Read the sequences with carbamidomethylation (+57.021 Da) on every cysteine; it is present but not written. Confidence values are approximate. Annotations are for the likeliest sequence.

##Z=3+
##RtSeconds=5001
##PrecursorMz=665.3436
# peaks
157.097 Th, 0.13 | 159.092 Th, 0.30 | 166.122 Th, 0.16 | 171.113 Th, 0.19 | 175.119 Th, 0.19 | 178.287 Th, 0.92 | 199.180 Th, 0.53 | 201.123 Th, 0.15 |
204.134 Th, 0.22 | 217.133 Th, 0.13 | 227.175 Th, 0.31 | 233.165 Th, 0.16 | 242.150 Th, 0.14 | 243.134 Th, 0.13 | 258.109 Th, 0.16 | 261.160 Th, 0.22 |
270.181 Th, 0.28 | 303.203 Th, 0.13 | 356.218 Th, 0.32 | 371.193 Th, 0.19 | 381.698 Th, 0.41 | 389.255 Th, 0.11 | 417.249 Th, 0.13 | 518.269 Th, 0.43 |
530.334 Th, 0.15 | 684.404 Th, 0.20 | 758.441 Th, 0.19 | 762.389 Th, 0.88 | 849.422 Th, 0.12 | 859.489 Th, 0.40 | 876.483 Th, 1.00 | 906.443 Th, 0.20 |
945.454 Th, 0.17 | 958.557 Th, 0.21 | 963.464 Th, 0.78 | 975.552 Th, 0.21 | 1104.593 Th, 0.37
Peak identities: b2 (157.10) | immonium W (159.09) | y1 (175.12) | b3 (270.18) | y7 2+ (381.70) | a4 (389.26) | b4 (417.25) | y5 (518.27) | b5 (530.33) | y7 (762.39) | y8 (849.42) | y9 (906.44) | y10-H2O (945.45) | y10 (963.46)
Call: GVLFLVDTWGGSPFNAASR (confidence 99%)
PTMs: none; Mass error: +1.6 ppm; Explained intensity: 39%; Bond coverage: 10 of 18; Protein: PTS system mannose-specific EIIAB component (manX, P69799); Protein positions: 61-79; Organism: Escherichia coli; Observed mass: 1993.009 Da; Order not fixed by the main ion series: G1-V2, V6-W9, P13-F14, N15-S18

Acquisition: The sample was taken from Escherichia coli. The study develops and validates false-discovery-rate estimation for protein-protein interactions identified by crosslinking mass spectrometry in E. coli. In this dataset, complexes affinity-purified from E. coli K12 strains with endogenously SPA-tagged RpoB, NusG or YacL were crosslinked with the photoactivatable crosslinker sulfo-SDA. Crosslinked peptides were separated by size exclusion and acquired per fraction in duplicate injections to map the binding site of YacL on RNA polymerase. The sample: run type: fraction series; strain: K12; material: affinity pull-down eluate from cell lysate; genotype: SPA-tagged yacL; treatment: anti-FLAG pull-down, bait YacL; extract: sulfo-SDA crosslinked tryptic peptides, peptide size exclusion fraction; fraction: SEC fraction 09. Protease for the digest: trypsin. For these measurements the instrument was Orbitrap Fusion Lumos.